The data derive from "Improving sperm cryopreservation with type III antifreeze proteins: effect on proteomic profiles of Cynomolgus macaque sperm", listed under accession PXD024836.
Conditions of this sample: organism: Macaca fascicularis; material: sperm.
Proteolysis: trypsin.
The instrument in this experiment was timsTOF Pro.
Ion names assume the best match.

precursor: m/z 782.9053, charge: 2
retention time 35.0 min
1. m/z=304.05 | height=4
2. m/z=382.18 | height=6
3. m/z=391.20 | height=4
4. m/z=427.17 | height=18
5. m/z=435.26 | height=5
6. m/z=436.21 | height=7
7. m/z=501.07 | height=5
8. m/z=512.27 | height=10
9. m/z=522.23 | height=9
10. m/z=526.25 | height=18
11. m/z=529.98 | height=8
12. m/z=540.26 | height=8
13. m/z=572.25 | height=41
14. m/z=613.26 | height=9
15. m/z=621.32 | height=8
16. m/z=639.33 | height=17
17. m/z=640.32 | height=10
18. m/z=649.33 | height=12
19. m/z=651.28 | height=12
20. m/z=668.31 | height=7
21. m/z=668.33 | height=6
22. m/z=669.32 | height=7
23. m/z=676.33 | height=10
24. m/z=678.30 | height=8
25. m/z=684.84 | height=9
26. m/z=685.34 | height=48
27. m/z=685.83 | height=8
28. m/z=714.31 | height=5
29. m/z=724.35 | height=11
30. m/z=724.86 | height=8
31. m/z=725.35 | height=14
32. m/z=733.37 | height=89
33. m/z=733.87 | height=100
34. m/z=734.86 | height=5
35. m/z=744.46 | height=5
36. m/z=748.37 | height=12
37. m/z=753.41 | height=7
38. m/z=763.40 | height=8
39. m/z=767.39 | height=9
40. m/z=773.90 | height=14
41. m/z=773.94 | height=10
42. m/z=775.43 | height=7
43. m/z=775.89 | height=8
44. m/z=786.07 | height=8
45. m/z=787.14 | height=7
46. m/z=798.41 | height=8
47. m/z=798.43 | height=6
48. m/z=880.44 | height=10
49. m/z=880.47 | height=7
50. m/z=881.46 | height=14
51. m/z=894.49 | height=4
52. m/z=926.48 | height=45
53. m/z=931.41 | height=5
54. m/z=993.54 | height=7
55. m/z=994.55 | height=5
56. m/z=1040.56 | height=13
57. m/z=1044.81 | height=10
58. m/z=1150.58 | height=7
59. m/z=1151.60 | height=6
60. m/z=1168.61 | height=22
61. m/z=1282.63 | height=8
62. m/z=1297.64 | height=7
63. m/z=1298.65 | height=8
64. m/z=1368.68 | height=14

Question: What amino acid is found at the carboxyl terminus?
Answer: R, arginine.

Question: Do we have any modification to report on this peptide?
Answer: No modification to report.

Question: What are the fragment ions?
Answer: y6-NH3++ = 391.20, b5 = 526.25, internal PAEEI = 540.26, y4 = 572.25, b6-H2O = 621.32, b6 = 639.33, y10-H2O++ = 640.32, y10++ = 649.33, y5-NH3 = 668.33, y11-NH3++ = 676.33, y11++ = 684.84, y5 = 685.34, y12-H2O++ = 724.35, y12-NH3++ = 724.86, y12++ = 733.37, y12++ isotope = 733.87, b7 = 767.39, prec-H2O++ = 773.90, y6 = 798.43, b8 = 880.47, y7 = 926.48, b9 = 993.54, y9-H2O = 1150.58, y9-NH3 = 1151.60, y9 = 1168.61, y10 = 1297.64, y10 isotope = 1298.65, y11 = 1368.68

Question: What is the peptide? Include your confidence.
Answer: {"VPAEEIQIIHMER": "99%"}